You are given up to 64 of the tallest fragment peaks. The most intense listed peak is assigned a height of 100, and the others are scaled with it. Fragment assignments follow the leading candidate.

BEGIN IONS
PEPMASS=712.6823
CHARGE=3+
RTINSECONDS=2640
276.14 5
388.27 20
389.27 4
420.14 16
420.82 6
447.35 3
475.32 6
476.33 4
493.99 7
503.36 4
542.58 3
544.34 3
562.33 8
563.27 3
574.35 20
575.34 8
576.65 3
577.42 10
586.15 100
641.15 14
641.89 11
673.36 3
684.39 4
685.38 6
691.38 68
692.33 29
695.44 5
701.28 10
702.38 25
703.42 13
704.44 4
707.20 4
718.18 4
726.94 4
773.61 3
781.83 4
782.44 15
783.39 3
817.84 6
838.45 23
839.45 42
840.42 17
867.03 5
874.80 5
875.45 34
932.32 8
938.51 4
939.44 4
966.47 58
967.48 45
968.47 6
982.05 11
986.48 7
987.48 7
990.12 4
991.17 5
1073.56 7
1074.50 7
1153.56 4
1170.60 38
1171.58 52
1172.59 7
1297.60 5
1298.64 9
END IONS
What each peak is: 388.27 y3, 503.36 y4, 574.35 y5, 702.38 y6, 839.45 y7, 986.48 y8, 493.99 y8++, 1073.56 y9, 1170.60 y10, 586.15 y10++, 1298.64 y11, 867.03 y15++, 475.32 b3, 562.33 b4, 691.38 b5, 838.45 b6, 966.47 b7, 1297.60 b10, 781.83 b12++, 684.39 y6-H2O, 685.38 y6-NH3, 1153.56 y10-NH3, 544.34 b4-H2O, 673.36 b5-H2O, 447.35 a3, 938.51 a7, 420.14 y7++ or b6++, 389.27 y3 M+1, 563.27 b4 M+1, 575.34 y5 M+1, 692.33 b5 M+1, 703.42 y6 M+1, 840.42 y7 M+1, 967.48 b7 M+1
First choice: [TMT6plex]-SSASEFQPSFHQADNVR
Confidence: 99%
PTMs: a TMT 6/10/11-plex tag on the N-terminus | Molecular formula: C89[13C]4H139N26[15N]O31 | Theoretical neutral mass: 2135.0235 Da | Share of listed intensity explained: 70% | Bond coverage: 13 of 16 | Source protein: CREB-regulated transcription coactivator 3 (CRTC3, Q6UUV7) | Location: 71-87 | Species: Homo sapiens

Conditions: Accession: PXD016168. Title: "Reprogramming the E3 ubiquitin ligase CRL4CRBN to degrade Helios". Sample from Homo sapiens. Sample conditions: run type: fraction series; strain: Jurkat; material: cells; health: T-cell acute lymphoblastic leukemia cell line; time: 4 hours; tmt channels: vehicle (DMSO) x3, ALV1 1 µM, ALV2 1 µM; fraction: 7. Digestion of the proteins employed trypsin. Run on Orbitrap Fusion Lumos, fragmented with CID. Fragment m/z values are accurate only to about 0.5.